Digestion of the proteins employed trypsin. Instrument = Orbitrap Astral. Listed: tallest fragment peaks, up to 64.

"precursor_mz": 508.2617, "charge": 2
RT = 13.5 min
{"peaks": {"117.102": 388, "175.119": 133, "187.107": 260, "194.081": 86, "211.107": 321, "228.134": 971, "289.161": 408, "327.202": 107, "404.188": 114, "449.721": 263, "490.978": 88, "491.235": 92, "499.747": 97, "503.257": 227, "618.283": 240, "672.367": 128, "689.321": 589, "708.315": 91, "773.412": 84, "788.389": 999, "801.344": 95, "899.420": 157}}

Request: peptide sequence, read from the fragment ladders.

The precursor at m/z 508.2617 with charge 2+ has a neutral mass of 1014.509 Da.

y series, C-terminal end first, starting from the mass of water plus a proton (19.018):
y1 175.119: +156.101 = R
y2 289.161: +114.042 = N
y3 404.188: +115.027 = D
y4 503.257: +99.069 = V
y5 618.283: +115.026 = D
y6 689.321: +71.038 = A
y7 788.389: +99.068 = V
Difference between MH+ and the last y ion: 227.13 = possibly A + R, or L/I + N, or Q + V

Reading from the N-terminal end, the b series starts at a proton (1.007):
b2 228.134: +227.127 = possibly A + R, or L/I + N, or Q + V
b3 327.202: +99.068 = V

That gives [227.127]VADVDNR; these steps do not settle the rest.

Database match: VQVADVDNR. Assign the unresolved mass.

227.127 = VQ (calculated 227.127)
Calculated mass 1014.509 Da; observed 1014.509 Da.

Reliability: 99%
Fragment matches:
* 175.119 = y1
* 211.107 = b2-NH3
* 228.134 = b2
* 289.161 = y2
* 327.202 = b3
* 404.188 = y3
* 449.721 = y8-H2O²⁺
* 499.747 = precursor-NH3²⁺
* 503.257 = y4
* 618.283 = y5
* 689.321 = y6
* 788.389 = y7
* 899.420 = y8-NH3